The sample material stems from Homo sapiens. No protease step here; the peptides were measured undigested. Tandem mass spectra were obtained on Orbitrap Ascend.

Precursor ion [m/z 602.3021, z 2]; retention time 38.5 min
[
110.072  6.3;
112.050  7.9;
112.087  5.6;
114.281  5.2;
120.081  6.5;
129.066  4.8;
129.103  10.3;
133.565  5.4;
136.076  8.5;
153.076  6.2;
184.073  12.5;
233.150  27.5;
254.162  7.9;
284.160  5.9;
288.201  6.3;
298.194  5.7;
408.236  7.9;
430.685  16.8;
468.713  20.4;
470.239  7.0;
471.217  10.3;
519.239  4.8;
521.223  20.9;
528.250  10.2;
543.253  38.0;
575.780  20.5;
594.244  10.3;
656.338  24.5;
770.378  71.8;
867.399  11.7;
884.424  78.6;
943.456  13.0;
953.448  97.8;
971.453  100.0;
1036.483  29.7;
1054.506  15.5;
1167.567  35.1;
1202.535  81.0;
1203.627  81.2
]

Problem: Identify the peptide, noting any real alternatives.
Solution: RPSSDLNNSTL (near certain)

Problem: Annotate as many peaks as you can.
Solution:
112.09,imm. R-17
233.15,y2
254.16,b2
543.25,b5
656.34,b6
770.38,b7
867.40,b8-17
884.42,b8
943.46,a9
953.45,b9-18
971.45,b9
1054.51,b10-18

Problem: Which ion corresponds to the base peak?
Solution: m/z 971.453: b9, the first 9 residues (RPSSDLNNS), charge 1+.